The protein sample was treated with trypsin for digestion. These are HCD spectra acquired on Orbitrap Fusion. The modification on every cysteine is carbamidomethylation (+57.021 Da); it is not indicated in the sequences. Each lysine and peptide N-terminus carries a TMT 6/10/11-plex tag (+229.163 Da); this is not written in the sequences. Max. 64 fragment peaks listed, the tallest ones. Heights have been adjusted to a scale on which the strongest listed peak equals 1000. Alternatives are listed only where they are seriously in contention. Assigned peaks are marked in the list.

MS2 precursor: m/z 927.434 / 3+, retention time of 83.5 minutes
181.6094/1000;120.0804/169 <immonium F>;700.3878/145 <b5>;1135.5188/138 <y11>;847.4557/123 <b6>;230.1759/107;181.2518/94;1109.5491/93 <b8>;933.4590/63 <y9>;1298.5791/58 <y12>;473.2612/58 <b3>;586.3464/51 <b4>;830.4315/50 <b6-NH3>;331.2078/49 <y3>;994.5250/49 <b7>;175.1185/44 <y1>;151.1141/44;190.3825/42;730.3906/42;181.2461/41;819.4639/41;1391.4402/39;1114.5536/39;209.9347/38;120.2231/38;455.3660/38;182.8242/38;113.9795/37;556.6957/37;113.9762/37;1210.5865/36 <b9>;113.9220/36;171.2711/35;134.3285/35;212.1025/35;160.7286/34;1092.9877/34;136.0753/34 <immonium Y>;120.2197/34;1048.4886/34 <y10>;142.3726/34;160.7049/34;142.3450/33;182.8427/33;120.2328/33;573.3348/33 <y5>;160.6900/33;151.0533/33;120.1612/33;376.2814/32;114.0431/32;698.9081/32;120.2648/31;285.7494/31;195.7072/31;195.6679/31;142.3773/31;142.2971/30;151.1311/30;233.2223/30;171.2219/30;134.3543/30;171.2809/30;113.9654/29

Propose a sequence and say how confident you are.
EGGINFFDTANSYSDGSSEEIVGR [99%]